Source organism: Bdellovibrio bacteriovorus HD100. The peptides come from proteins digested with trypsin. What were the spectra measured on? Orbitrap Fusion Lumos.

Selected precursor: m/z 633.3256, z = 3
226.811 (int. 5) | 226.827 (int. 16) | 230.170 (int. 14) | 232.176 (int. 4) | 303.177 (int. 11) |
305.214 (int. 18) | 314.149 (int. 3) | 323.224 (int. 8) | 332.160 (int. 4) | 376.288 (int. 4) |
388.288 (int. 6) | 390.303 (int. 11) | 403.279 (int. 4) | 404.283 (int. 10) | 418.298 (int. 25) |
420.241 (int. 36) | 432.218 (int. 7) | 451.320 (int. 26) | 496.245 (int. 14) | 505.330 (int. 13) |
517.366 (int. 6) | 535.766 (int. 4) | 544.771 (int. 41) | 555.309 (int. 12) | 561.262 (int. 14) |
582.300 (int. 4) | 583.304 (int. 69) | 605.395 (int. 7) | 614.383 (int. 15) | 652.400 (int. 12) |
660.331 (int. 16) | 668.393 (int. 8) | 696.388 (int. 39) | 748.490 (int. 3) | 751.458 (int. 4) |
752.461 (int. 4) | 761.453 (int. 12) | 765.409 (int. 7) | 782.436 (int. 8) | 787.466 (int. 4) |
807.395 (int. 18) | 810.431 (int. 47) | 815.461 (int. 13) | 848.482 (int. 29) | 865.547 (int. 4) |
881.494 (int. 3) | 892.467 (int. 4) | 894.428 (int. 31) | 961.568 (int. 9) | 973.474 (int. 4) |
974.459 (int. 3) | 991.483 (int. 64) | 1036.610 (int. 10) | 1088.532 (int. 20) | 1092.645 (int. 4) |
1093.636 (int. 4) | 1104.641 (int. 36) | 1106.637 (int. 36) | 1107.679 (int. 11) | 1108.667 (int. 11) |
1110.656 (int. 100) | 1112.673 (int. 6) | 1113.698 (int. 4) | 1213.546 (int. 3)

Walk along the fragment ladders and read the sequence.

The neutral mass of the precursor (m/z 633.3256, 3+) is 1896.955 Da.

With water plus a proton (19.018) as the starting point, the y ladder from the C-terminus reads:
y2 303.177: +284.159 = a gap that could be Q + R
y3 432.218: +129.041 = E
y4 561.262: +129.044 = E
y5 660.331: +99.069 = V
y6 807.395: +147.064 = F
y7 894.428: +87.033 = S
y8 991.483: +97.055 = P
y9 1088.532: +97.049 = P
From the last y ion to the intact peptide (MH+): 809.43 = an open gap

Here is the b series, read from the N-terminus and starting from a proton (1.007):
b1 420.241: +419.234 = D with the terminal +304.21
b2 583.304: +163.063 = Y
b3 696.388: +113.084 = L/I
b4 810.431: +114.043 = N

So far the sequence reads [+304.2071]-DYLNPPSFVEE{284.159}, with masses in place of the unread parts. I and L are not distinguished.

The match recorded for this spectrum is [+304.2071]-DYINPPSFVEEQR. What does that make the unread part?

284.159: QR, 284.160 by calculation
Its calculated mass is 1896.954 Da, and the precursor gives 1896.955.

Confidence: 99%
Assigned peaks: 303.177 y2; 305.214 whole tag; 314.149 PSF-H2O internal; 332.160 PSF internal; 420.241 b1; 432.218 y3; 496.245 y8++; 535.766 y9-H2O++; 544.771 y9++; 555.309 a2; 561.262 y4; 583.304 b2; 660.331 y5; 668.393 a3; 696.388 b3; 782.436 a4; 807.395 y6; 810.431 b4; 894.428 y7; 973.474 y8-H2O; 974.459 y8-NH3; 991.483 y8; 1088.532 y9